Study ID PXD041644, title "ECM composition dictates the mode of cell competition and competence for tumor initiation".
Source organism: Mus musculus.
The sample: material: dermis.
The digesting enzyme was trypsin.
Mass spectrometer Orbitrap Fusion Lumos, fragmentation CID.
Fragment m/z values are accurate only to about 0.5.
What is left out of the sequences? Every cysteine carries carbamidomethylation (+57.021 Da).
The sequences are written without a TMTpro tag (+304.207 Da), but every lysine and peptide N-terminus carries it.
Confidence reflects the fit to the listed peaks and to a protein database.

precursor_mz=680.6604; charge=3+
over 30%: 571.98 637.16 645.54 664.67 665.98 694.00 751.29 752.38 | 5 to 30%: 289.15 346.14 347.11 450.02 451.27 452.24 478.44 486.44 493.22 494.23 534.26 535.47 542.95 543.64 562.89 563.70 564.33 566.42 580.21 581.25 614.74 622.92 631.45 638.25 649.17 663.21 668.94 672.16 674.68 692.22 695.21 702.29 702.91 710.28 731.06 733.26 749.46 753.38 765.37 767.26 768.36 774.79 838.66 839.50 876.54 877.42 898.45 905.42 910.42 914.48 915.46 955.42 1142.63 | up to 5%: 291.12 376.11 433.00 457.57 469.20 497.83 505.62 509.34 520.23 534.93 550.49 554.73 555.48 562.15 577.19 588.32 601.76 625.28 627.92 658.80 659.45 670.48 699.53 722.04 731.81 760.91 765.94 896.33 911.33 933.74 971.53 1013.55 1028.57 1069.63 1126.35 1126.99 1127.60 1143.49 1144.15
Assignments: 289.15: y3 +GGR | 346.14: y4 +G | 493.22: y5 +F | 580.21: y6 +S | 751.29: y9 +GGG | 898.45: y10 +F | 955.42: y11 +G | 1126.35: y14 +GGG | 563.70: y14(2+) | 665.98: y16(2+) +GF | 509.34: b2 +FG | 710.28: b5 +GGS | 767.26: b6 +G | 914.48: b7 +F | 971.53: b8 +G | 1028.57: b9 +G | 543.64: b10(2+) +G | 1142.63: b11 +G | 571.98: b11(2+) | 645.54: b12(2+) +F | 702.29: b14(2+) +GG | 731.06: b15(2+) +G | 774.79: b16(2+) +S | 876.54: b18(2+) +FG | 733.26: y9-18 | 562.89: b11-18(2+) | 664.67: b13-18(2+) | 637.16: y7 or y15(2+) | 674.68: precursor-18(3+) | 494.23: y5+i | 581.25: y6+i | 752.38: y9+i | 768.36: b6+i | 915.46: b7+i | 1143.49: b11+i
Likeliest peptide: FGGGSGFGGGGFGGGSFGGGR
Match confidence: near certain, 99%
Competing matches: none found
Theoretical neutral mass: 2038.9570 Da
Precursor mass error: +1.1 ppm
Intensity explained: 58%
Bond coverage: 14 of 20
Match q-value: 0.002
Source protein: Keratin, type II cytoskeletal 2 epidermal (Krt2, Q3TTY5)
Measured neutral mass: 2038.959 Da
Residues whose order the peaks leave open: F1-G2, G3-S5, G19-R21